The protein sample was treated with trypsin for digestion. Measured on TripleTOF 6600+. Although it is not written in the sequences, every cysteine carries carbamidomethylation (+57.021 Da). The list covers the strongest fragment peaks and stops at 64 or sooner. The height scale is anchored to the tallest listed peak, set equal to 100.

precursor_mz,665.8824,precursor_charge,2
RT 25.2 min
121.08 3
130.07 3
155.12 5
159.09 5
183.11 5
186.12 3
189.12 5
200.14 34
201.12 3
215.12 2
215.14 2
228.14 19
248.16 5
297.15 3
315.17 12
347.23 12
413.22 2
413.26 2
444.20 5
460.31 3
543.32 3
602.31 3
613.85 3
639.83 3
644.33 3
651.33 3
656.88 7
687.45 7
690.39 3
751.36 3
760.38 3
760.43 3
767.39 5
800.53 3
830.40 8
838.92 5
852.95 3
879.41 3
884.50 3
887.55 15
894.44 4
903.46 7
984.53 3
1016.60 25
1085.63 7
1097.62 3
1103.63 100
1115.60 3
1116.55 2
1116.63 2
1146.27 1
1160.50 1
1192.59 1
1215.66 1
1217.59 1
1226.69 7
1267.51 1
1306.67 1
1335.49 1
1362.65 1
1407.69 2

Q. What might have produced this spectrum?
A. NLSESLNIIVTK
Probability correct: 0.99

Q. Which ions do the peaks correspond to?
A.
* 1103.63 = y10
* 200.14 = a2
* 1016.60 = y9
* 228.14 = b2
* 887.55 = y8
* 347.23 = y3
* 315.17 = b3
* 656.88 = prec-H2O^2
* 687.45 = y6
* 1085.63 = y10-H2O
* 248.16 = y2
* 444.20 = b4
* 297.15 = b3-H2O
* 460.31 = y4
* 543.32 = y10-H2O^2
* 644.33 = b6
* 800.53 = y7
* 984.53 = b9

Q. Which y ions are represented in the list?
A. y2, y3, y4, y6, y7, y8, y9 and y10.

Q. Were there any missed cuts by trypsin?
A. No site was missed.